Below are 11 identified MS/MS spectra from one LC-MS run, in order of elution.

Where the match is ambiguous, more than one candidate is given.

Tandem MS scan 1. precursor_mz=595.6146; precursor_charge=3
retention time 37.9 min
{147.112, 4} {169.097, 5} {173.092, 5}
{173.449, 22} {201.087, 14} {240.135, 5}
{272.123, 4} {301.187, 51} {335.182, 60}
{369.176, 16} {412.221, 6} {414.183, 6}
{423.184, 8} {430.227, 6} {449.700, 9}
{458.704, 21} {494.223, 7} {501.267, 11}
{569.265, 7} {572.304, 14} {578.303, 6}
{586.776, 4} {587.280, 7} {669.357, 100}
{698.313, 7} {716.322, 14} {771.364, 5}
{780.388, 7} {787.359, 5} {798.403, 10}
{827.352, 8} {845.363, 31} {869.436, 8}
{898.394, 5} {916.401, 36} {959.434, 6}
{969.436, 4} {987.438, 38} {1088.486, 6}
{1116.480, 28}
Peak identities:
y1 +K	147.112
y3 +PG	301.187
y4 +E	430.227
y5 +A	501.267
y6 +A	572.304
y7 +P	669.357
y7^2	335.182
y8 +E	798.403
y9 +A	869.436
b2 +EA	201.087
b5 +RET	587.280
b6 +E	716.322
b7 +E	845.363
b7^2	423.184
b8 +A	916.401
b8^2	458.704
b9 +A	987.438
b9^2	494.223
b10 +E	1116.480
y4-H2O	412.221
y8-H2O	780.388
b5-H2O	569.265
b6-H2O	698.313
b7-H2O	827.352
b7-H2O^2	414.183
b8-H2O	898.394
b8-H2O^2	449.700
b9-H2O	969.436
a2	173.092
a10	1088.486
int PA	169.097
int PAA	240.135
int EAA	272.123
int AAEP	369.176
Possible identities:
1. EARETEEAAEPAAEPGK - firm, 99%
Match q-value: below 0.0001; Protein: UDP-N-acetylglucosamine pyrophosphorylase (WMQ36_16225, A0ABV1D7Z5); Residues: 223-239; Organism: Enterocloster hominis; Precursor neutral mass: 1783.822 Da

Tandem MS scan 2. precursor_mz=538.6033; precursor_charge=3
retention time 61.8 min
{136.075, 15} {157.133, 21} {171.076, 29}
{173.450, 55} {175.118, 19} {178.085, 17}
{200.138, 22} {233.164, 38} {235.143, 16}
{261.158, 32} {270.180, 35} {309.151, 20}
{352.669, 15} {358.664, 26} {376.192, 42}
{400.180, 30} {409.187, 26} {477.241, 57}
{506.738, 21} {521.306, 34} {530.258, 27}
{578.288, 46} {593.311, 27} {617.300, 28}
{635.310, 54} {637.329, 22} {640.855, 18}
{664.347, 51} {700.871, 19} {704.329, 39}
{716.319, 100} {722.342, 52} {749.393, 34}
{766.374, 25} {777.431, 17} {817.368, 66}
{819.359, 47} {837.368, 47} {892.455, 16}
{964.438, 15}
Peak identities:
y1 +R	175.118
y3 +SN	376.192
y4 +T	477.241
y5 +T	578.288
y6 +G	635.310
y7 +S	722.342
y8 +D	837.368
b2 +AK	200.138
b5 +YVM	593.311
b6 +A	664.347
b7 +L	777.431
b8 +D	892.455
y6-H2O	617.300
y6-H2O^2	309.151
y7-H2O	704.329
y7-H2O^2	352.669
y8-H2O	819.359
imm(Y)	136.075
Possible identities:
1. AKYVMALDSGTTSNR - firm, 99%
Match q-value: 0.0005; Precursor neutral mass: 1612.788 Da

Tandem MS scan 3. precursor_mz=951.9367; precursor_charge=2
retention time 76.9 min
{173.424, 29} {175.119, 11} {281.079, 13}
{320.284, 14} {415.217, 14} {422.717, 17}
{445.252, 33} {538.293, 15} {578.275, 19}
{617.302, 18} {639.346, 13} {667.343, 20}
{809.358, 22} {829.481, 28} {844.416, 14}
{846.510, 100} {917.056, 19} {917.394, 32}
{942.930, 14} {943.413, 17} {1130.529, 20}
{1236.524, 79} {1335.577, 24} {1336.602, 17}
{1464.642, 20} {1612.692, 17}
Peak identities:
y1 +R	175.119
y4 +AQA	445.252
y6 +GD	617.302
y8 +NL	844.416
y8^2	422.717
y12	1236.524
y13 +V	1335.577
y14 +E	1464.642
b5	667.343
a5	639.346
p-H2O^2	942.930
p-NH3^2	943.413
Possible identities:
1. KYFEVGSC[+58.0055]SNLGDAQAR - good, 90%
Precursor neutral mass: 1901.859 Da

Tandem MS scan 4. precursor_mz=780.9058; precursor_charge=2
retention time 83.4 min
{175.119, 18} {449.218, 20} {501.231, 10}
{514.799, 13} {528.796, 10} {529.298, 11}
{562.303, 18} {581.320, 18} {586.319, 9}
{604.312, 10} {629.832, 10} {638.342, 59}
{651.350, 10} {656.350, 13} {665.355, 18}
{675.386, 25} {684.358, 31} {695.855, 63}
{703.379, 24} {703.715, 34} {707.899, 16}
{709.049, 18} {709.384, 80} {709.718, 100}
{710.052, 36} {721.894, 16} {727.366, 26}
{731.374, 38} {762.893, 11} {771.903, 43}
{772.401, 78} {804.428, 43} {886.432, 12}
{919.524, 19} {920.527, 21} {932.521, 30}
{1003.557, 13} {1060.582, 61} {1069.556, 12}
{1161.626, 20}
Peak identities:
y1 +R	175.119
y3 +C[+58.0055]I	449.218
y4 +L	562.303
y5 +L	675.386
y6 +E	804.428
y7 +K	932.521
y8 +A	1003.557
y9 +G	1060.582
y10 +T	1161.626
y10^2	581.320
y11^2 +N	638.342
y12^2 +D	695.855
y13^2 +A	731.374
b5	501.231
b9	886.432
y11-NH3^2	629.832
p-H2O^2	771.903
p-NH3^2	772.401
Possible identities:
1. VADNTGAKELLC[+58.0055]IR - good, 90%
Precursor neutral mass: 1559.797 Da

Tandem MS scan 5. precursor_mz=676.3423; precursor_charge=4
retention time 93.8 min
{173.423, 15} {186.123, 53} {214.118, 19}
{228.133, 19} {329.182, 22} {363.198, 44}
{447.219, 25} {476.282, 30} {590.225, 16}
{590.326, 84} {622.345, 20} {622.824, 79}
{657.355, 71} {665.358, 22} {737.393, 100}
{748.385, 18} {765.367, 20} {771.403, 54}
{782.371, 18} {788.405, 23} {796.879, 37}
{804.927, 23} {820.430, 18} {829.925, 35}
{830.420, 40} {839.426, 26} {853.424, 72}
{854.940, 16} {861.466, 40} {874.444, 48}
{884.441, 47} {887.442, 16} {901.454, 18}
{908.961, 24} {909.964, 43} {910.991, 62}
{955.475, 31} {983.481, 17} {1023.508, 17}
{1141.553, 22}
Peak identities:
y3 +TSR	363.198
y4 +I	476.282
y5 +N	590.326
y6 +F	737.393
b14^2	788.405
b16^2 +TA	874.444
b17^2 +A	909.964
b18^2 +M[Oxidation]	983.481
y7-CH4SO	820.430
b15-H2O^2	829.925
b15-NH3^2	830.420
b17-NH3^2	901.454
int NIT	329.182
Possible identities:
1. AKVENYKELGLNSETAAM[Oxidation]FNITSR - good, 90%
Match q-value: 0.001; Precursor neutral mass: 2701.340 Da

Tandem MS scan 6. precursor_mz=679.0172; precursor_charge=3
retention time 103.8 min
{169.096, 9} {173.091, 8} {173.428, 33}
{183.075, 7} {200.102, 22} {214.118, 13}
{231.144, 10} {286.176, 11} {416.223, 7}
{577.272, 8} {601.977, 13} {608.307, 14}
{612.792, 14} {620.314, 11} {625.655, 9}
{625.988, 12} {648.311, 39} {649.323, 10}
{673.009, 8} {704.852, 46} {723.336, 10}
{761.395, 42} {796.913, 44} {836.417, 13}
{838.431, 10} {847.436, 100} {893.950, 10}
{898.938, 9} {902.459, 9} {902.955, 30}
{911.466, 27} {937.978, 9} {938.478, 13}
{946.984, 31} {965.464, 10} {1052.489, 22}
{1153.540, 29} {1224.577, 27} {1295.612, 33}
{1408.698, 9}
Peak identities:
y5	608.307
y6 +D	723.336
y7 +I	836.417
y8 +E	965.464
y9 +S	1052.489
y10 +T	1153.540
y10^2	577.272
y11 +A	1224.577
y11^2	612.792
y12 +A	1295.612
y12^2	648.311
y13 +L	1408.698
y13^2	704.852
y14^2 +L	761.395
y15^2 +A	796.913
y16^2 +T	847.436
y17^2 +Q	911.466
y18^2 +A	946.984
b3 +AAA	214.118
y16-H2O^2	838.431
y17-H2O^2	902.459
y17-NH3^2	902.955
y18-H2O^2	937.978
y18-NH3^2	938.478
p-H2O^3	673.009
int TA	173.091
int AQ	200.102
int TAL	286.176
Possible identities:
1. AAAQTALLAATSEIDKAC[+58.0055]TK - good, 90%
Protein: Small ribosomal subunit protein bS20 (rpsT, A0A3E2VD97); Residues: 45-64; Organism: Enterocloster citroniae; Precursor neutral mass: 2034.030 Da

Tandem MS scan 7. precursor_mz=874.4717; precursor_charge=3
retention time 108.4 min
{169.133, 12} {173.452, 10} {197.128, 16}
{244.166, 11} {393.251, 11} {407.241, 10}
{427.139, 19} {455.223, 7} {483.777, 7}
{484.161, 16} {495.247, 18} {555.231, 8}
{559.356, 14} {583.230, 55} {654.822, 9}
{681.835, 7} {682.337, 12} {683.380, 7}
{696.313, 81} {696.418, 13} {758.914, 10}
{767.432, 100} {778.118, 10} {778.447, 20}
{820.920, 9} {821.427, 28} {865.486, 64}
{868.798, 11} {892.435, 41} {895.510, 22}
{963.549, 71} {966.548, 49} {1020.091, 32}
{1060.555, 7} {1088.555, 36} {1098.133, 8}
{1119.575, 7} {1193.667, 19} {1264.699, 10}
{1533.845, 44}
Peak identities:
y5	559.356
y6 +H	696.418
y8 +QA	895.510
y9 +A	966.548
y9^2	483.777
y11 +NI	1193.667
y13^2 +TA	683.380
y15 +PA	1533.845
y15^2	767.432
y17^2 +PV	865.486
y19^2 +PV	963.549
y20^2 +I	1020.091
y22^2 +GV	1098.133
y23^3 +H	778.118
b3 +C[+58.0055]QH	427.139
b4 +G	484.161
b5 +V	583.230
b6 +I	696.313
b8 +PV	892.435
b9^2 +P	495.247
b10 +V	1088.555
y15-NH3^2	758.914
a5	555.231
a10	1060.555
p-NH3^3	868.798
int PV-CO	169.133
int PV	197.128
int PVPV	393.251
int HGVI	407.241
int PATAN	455.223
y23^3 isotope	778.447
Possible identities:
1. C[+58.0055]QHGVIPVPVPATANIAQAHGLTLR - good, 90%
Protein: Putative TIGR00299 family protein (CLOSTASPAR_05203, C0D7F6); Residues: 70-94; Organism: [Clostridium] asparagiforme; Precursor neutral mass: 2620.393 Da

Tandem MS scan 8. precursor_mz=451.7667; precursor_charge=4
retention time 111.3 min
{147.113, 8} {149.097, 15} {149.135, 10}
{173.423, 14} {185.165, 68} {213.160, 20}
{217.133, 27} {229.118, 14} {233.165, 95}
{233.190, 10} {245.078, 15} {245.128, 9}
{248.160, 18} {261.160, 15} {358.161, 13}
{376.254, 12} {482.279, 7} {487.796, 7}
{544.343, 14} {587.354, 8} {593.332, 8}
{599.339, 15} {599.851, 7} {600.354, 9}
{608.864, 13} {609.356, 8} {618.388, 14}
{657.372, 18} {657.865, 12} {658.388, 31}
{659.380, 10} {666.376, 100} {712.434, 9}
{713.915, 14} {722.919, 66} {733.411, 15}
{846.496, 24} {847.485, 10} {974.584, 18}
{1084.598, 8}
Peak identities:
y1 +K	147.113
y2 +T	248.160
y3 +K	376.254
y5 +EI	618.388
y6 +D	733.411
y7 +L	846.496
y8 +K	974.584
y8^2	487.796
y9^2 +L	544.343
y10^2 +E	608.864
y11^2 +D	666.376
y12^2 +L	722.919
y12^3	482.279
b2 +FI	261.160
y10-H2O^2	599.851
y10-NH3^2	600.354
y11-H2O^2	657.372
y11-NH3^2	657.865
y12-H2O^2	713.915
a2	233.165
int IV-CO	185.165
int IV	213.160
int LD	229.118
int DE	245.078
int LDE	358.161
Possible identities:
1. FIVLDELKLDEIKTK - firm, 99%
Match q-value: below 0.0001; Protein: Large ribosomal subunit protein uL4 (rplD, A0A3E2V9L1); Residues: 123-137; Organism: Enterocloster citroniae; Precursor neutral mass: 1803.038 Da

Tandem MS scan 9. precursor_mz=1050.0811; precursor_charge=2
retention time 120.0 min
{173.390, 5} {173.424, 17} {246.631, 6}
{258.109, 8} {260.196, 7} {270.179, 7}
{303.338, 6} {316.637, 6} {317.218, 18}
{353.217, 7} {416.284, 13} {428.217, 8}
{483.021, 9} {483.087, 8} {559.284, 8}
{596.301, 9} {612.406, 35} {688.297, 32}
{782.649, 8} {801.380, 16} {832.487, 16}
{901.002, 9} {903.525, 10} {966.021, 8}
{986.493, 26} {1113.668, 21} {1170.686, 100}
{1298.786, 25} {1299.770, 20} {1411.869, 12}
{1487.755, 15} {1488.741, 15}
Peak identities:
y2 +LK	260.196
y3 +G	317.218
y4 +V	416.284
y6 +PV	612.406
y8 +GY	832.487
y9 +A	903.525
y11 +PL	1113.668
y12 +G	1170.686
y13 +K	1298.786
y14 +L	1411.869
y17^2 +EC[+58.0055]V	901.002
b4	428.217
b6 +C[+58.0055]V	688.297
b7 +L	801.380
b9 +KG	986.493
b14	1487.755
int QE	258.109
int VGL	270.179
int PVVG	353.217
Possible identities:
1. GLQEC[+58.0055]VLKGPLAGYPVVGLK - good, 90%
Protein: Elongation factor G (WMQ36_20370, A0ABV1DAC9); Residues: 544-563; Organism: Enterocloster hominis; Precursor neutral mass: 2098.148 Da

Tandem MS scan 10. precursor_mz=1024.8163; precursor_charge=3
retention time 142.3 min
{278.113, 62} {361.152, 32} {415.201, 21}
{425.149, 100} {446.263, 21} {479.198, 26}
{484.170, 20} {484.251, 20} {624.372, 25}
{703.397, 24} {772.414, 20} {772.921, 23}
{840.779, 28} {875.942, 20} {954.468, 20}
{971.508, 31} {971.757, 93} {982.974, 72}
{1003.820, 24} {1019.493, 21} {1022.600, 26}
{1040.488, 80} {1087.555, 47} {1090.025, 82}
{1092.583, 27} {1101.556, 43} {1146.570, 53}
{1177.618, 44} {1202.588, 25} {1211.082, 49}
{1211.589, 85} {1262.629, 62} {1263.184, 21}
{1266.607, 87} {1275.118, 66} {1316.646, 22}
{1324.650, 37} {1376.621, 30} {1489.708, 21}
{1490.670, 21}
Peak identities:
y4	446.263
y6 +KE	703.397
y9 +PWD	1101.556
y11 +NC[+58.0055]	1376.621
y12 +L	1489.708
y16^2	954.468
y17^2 +G	982.974
y18^2 +D	1040.488
y19^2 +V	1090.025
y20^2 +L	1146.570
y21^2 +E	1211.082
y22^2 +Q	1275.118
y23^2 +V	1324.650
b2 +YN	278.113
b3 +M[+15.9949]	425.149
y21-NH3^2	1202.588
y22-NH3^2	1266.607
b3-CH4SO	361.152
y21^2 isotope	1211.589
Possible identities:
1. YNM[+15.9949]VQELVDGGTFLLNC[+58.0055]PWDKEGLEK - good, 90%
Protein: Pyruvate:ferredoxin oxidoreductase (nifJ, A0A3E2VL12); Residues: 494-519; Organism: Enterocloster citroniae; Precursor neutral mass: 3071.427 Da

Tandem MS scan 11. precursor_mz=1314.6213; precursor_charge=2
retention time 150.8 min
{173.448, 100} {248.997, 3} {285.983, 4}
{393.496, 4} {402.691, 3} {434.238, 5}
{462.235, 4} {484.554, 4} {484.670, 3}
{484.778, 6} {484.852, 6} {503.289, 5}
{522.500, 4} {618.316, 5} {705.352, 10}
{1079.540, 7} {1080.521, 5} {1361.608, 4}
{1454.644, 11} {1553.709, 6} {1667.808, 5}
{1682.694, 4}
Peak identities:
y4	503.289
y5 +D	618.316
y6 +S	705.352
y10	1079.540
y13 +DME	1454.644
y14 +V	1553.709
b5	462.235
a5	434.238
Possible identities:
1. GYAGLLEEEIVDMESTSVSDTINR - good, 90%
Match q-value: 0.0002; Protein: ATP-dependent 6-phosphofructokinase (pfkA, A0A3E2V1S3); Residues: 44-67; Organism: Enterocloster citroniae; Precursor neutral mass: 2627.228 Da

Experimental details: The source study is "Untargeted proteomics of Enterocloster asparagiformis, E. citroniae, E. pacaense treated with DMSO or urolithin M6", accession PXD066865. Sample conditions: material: cell lysate; treatment: vehicle (DMSO); time: 4 h. Protease for the digest: trypsin. MS used: Orbitrap Fusion.